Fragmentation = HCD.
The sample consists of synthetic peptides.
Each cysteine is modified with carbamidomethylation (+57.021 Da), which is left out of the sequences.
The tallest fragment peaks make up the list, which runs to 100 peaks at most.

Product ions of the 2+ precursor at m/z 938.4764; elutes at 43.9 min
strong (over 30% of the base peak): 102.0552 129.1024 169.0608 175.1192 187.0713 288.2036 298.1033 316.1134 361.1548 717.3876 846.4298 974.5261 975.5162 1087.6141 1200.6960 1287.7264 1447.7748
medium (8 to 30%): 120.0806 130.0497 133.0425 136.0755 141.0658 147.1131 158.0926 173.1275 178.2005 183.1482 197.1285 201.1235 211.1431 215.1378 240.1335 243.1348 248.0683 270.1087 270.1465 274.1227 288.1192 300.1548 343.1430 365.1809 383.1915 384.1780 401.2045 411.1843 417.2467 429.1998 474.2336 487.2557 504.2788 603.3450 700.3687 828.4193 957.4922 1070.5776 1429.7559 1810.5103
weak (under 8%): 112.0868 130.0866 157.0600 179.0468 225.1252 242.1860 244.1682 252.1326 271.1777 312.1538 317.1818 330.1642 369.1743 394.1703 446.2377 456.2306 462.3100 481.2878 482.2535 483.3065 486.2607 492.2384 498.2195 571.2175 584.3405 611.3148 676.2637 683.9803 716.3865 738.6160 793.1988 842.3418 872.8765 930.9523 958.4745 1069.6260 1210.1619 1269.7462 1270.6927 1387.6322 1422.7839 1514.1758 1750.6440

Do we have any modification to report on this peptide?
No modification to report.

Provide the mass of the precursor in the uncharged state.
1874.938 Da = 2 × (m/z − 1.00728).

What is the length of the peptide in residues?
The peptide is 16 residues long.

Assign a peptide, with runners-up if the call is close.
{"EGELCSLLKENVSELR": 0.99}

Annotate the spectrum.
a1 102.0552; immonium R-17 112.0868; immonium C(cam) 133.0425; y1-17 158.0926; b2-18 169.0608; internal SL-28 173.1275; y1 175.1192; b2 187.0713; internal SL 201.1235; internal EL-28 215.1378; internal EL-18 225.1252; internal LK 242.1860; internal EL 243.1348; internal CS 248.0683; y2-17 271.1777; internal LC 274.1227; a3 288.1192; y2 288.2036; b3-18 298.1033; internal GEL 300.1548; internal SEL-18 312.1538; b3 316.1134; internal SEL 330.1642; internal LCS-18 343.1430; internal LCS 361.1548; a4 401.2045; b4-18 411.1843; y3 417.2467; b4 429.1998; y4-17 487.2557; y4 504.2788; b5-18 571.2175; y5 603.3450; b6 676.2637; y6-17 700.3687; y6 717.3876; y7-18 828.4193; y7 846.4298; y8-17 957.4922; y8 974.5261; y9-17 1070.5776; y9 1087.6141; y10 1200.6960; y11-17 1270.6927; y11 1287.7264; y12-18 1429.7559; y12 1447.7748

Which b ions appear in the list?
b2, b3, b4 and b6.

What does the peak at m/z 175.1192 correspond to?
The peak at m/z 175.1192 is assigned to y1, which represents the last residue (R), charge 1+.

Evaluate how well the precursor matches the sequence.
From the calculated m/z, 938.4777, an error of -1.3 ppm follows.